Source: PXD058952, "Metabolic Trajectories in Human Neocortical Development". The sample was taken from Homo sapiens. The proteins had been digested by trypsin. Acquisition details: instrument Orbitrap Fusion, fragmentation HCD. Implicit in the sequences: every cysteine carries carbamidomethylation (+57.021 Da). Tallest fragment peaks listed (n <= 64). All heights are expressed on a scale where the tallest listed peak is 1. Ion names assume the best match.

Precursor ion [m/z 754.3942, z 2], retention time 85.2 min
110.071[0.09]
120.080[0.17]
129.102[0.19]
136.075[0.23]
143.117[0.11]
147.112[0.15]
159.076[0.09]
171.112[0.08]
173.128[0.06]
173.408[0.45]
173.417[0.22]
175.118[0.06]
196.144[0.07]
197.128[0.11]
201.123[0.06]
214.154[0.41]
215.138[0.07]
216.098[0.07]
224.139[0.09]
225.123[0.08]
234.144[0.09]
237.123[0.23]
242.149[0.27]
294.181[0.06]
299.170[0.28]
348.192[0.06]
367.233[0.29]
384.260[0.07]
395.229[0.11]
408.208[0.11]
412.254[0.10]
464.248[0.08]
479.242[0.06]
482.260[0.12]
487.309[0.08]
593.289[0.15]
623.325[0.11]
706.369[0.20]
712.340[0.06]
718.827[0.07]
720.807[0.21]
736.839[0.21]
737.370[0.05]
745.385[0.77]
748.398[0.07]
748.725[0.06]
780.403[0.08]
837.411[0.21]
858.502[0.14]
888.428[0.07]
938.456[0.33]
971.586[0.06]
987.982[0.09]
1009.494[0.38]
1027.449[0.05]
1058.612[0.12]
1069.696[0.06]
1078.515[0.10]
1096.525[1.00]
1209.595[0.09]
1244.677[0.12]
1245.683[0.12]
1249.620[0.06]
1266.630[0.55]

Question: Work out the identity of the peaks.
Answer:
147.112 y1
234.144 y2
408.208 y4
479.242 y5
593.289 y6
706.369 y7
837.411 y8
938.456 y9
1009.494 y10
1096.525 y11
1266.630 y13
242.149 b2
299.170 b3
412.254 b4
129.102 y1-H2O
1078.515 y11-H2O
224.139 b2-H2O
225.123 b2-NH3
395.229 b4-NH3
482.260 b5-NH3
214.154 a2
384.260 a4
745.385 parent-H2O++
143.117 internal-LG-CO
159.076 internal-SA
171.112 internal-LG
173.128 internal-IS-CO
201.123 internal-IS

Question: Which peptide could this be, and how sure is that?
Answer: {"QLGISATMLNASSSK": "99%"}

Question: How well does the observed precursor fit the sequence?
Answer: Calculation gives m/z 754.3929, hence an error of +1.8 ppm.

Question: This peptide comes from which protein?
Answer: ATP-dependent DNA helicase Q1 (RECQL, P46063), residues 153 to 167.